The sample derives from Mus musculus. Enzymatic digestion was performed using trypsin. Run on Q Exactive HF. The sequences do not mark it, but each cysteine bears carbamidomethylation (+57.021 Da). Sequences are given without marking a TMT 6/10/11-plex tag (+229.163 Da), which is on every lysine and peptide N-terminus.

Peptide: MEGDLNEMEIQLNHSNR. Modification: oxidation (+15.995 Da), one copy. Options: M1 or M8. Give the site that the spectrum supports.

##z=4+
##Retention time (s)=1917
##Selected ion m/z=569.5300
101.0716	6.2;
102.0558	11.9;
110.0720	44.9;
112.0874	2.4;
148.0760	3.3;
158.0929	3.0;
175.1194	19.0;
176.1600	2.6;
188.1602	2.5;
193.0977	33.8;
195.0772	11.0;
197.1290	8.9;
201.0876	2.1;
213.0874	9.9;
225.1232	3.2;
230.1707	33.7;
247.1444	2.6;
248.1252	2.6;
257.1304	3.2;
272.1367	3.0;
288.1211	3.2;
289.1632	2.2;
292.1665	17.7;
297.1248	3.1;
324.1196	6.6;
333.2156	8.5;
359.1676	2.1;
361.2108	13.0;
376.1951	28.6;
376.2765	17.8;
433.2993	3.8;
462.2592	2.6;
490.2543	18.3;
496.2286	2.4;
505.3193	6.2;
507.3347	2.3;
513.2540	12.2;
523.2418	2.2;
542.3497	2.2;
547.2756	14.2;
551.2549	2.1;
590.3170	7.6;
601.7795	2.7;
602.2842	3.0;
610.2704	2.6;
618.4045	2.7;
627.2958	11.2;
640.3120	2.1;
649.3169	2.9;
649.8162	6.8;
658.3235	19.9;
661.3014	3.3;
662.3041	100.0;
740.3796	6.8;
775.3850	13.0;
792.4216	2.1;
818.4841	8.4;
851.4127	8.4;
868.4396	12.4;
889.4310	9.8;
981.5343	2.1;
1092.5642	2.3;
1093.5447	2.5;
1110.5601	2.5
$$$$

The peptide is MEGDLNEM[+15.9949]EIQLNHSNR; the site is M8. Judged by b1 at 361.2108, b2 at 490.2543 and b4 at 662.3041, the fit is to M8 and not to M1.

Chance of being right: 90%
Explained peaks: 175.1194 is y1 | 289.1632 is y2 | 376.1951 is y3 | 513.2540 is y4 | 257.1304 is y4 2+ | 627.2958 is y5 | 740.3796 is y6 | 868.4396 is y7 | 1110.5601 is y9 | 361.2108 is b1 | 490.2543 is b2 | 547.2756 is b3 | 662.3041 is b4 | 775.3850 is b5 | 889.4310 is b6 | 158.0929 is y1-NH3 | 272.1367 is y2-NH3 | 359.1676 is y3-NH3 | 496.2286 is y4-NH3 | 248.1252 is y4-H2O 2+ | 610.2704 is y5-NH3 | 851.4127 is y7-NH3 | 1092.5642 is y9-H2O | 1093.5447 is y9-NH3 | 333.2156 is a1 | 462.2592 is a2 | 101.0716 is immonium Q | 102.0558 is immonium E | 110.0720 is immonium H | 112.0874 is immonium R-NH3 | 230.1707 is whole tag